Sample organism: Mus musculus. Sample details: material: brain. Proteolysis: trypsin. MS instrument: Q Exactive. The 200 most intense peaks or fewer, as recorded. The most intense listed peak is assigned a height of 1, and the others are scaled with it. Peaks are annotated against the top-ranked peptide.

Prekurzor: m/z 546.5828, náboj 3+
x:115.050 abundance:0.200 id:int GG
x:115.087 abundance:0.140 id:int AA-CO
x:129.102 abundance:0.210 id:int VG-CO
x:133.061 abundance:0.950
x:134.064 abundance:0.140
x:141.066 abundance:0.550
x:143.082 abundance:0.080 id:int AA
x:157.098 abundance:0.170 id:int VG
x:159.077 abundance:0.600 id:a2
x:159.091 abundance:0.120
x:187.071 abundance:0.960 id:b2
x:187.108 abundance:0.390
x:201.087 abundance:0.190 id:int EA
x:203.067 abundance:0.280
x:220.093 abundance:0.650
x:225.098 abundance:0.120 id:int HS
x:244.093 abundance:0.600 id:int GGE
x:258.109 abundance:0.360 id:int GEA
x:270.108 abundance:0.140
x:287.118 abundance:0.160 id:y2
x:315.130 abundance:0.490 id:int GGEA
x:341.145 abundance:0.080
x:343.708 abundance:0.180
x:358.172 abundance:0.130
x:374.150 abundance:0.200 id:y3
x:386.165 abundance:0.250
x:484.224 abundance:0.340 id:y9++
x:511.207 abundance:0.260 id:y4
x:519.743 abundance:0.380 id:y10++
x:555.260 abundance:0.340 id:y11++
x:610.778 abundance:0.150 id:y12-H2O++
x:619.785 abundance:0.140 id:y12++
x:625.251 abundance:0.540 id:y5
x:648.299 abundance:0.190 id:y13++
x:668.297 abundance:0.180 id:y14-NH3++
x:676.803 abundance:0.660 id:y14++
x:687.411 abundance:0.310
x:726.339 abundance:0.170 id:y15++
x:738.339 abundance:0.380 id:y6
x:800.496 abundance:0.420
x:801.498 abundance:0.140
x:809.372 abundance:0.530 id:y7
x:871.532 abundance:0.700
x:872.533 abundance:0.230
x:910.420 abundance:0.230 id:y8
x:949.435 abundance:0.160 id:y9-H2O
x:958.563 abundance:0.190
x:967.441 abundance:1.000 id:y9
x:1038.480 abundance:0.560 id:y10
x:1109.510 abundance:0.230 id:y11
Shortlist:
* ADVGGEAAGTAINHSHM [firm, 99%]
Formula: C66H104N22O25S; Calculated monoisotopic mass: 1636.7264 Da; Explained intensity: 65%; Protein: BTB/POZ domain-containing protein 17 (Btbd17, Q9DB72); Position in protein: 32-48; Species: Mus musculus; Precursor neutral mass: 1636.727 Da; Specificity: one end was not made by the enzyme